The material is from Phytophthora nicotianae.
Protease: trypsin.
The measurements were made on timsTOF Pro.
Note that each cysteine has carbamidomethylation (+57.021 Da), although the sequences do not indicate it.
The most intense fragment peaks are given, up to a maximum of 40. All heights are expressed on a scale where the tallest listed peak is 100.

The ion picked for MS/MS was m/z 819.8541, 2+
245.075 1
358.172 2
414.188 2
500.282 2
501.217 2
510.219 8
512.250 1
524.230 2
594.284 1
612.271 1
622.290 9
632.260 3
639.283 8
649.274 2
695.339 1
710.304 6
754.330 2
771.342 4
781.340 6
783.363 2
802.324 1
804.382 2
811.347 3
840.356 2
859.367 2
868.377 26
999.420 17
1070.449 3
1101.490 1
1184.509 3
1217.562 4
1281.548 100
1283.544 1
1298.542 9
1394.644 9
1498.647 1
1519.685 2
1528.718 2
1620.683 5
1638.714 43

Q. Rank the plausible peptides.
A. Q(+0.98)DLPNAMSAAEM(+15.99)TDK
Match confidence: 98%

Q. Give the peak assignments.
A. b2 (245.08), int(PNAMS) (501.22), y4 (510.22), b6-H2O (622.29), y12-H2O++ (632.26), y6 (710.30), b7 (771.34), y7 (781.34), prec-NH3++ (811.35), b8-H2O (840.36), y8 (868.38), y9 (999.42), y10 (1070.45), y11 (1184.51), y12 (1281.55), y13 (1394.64)

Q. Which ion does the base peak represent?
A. Ion: y12. m/z: 1281.548. Corresponds to the last 12 residues (PNAMSAAEMTDK), charge 1+.

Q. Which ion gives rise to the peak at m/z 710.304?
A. Assignment for m/z 710.304: y6, i.e. the last 6 residues (AEMTDK), charge 1+.